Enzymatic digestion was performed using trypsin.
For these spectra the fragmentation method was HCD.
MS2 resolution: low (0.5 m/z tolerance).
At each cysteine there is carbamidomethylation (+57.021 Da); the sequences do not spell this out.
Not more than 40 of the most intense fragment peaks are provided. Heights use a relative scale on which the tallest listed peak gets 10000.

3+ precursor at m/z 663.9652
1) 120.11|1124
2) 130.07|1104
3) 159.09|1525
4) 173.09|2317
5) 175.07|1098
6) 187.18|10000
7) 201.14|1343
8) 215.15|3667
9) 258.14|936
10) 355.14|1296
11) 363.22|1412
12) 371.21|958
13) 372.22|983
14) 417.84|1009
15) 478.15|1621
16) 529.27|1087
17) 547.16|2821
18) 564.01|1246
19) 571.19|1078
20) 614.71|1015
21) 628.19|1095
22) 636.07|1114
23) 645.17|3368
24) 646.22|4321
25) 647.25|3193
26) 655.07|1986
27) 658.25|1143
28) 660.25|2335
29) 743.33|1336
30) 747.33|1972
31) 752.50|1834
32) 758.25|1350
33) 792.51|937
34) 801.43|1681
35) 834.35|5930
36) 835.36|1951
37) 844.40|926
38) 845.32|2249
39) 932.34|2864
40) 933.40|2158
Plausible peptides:
* TISSPAWSEVSSLS[Phospho]DSTR | 95%
Calculated mass: 1988.8728 Da
Matched intensity: 66%
Observed mass: 1988.874 Da
Fragment assignments: 159.09 W immonium, 175.07 y1, 187.18 a2, 215.15 b2, 258.14 y2-H2O, 363.22 y3, 371.21 b4-H2O, 417.84 y8-H3PO4 2+, 478.15 y4, 529.27 a6, 547.16 y5-H3PO4, 628.19 y5-NH3, 645.17 y5, 658.25 precursor-H2O 3+, 660.25 y6-H3PO4, 743.33 b7, 747.33 y7-H3PO4, 758.25 y6, 801.43 y14 2+, 834.35 y8-H3PO4, 835.36 y8-H3PO4 M+1, 845.32 y7, 932.34 y8